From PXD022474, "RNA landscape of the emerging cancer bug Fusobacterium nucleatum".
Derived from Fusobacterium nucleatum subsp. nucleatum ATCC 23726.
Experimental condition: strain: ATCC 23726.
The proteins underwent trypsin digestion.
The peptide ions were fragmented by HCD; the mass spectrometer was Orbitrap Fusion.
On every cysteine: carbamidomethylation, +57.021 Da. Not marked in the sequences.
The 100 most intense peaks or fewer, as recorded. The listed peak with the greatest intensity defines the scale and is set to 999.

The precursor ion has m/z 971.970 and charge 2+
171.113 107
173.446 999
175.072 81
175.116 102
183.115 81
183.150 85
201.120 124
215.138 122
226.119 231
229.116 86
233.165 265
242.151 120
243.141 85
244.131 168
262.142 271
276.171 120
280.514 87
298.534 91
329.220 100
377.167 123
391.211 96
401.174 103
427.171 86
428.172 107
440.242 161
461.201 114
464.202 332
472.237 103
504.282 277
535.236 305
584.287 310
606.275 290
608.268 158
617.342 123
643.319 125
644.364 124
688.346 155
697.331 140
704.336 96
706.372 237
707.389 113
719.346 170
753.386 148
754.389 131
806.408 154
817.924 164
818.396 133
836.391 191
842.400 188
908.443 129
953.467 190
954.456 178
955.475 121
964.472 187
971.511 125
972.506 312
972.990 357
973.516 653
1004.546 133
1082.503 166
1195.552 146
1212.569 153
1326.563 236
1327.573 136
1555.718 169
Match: IFKDLDEEFSLAASDDK (99%)
Mods: none
Elemental formula: C86H131N19O32
Monoisotopic mass: 1941.9208 Da
Share of listed intensity explained: 26%
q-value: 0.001
Observed mass: 1941.925 Da
Stretches of unproven order: I1-D4, D6-E7, F9-S10, D16-K17
Fragment annotation: 464.202 is y4+, 535.236 is y5+, 606.275 is y6+, 504.282 is b4+, 262.142 is y2+, 233.165 is a2+, 1326.563 is y12+, 953.467 is y9+, 719.346 is y7+, 244.131 is y2-H2O+, 1082.503 is y10+, 1327.573 is y12+ isotope, 377.167 is y3+, 472.237 is int(KDLD)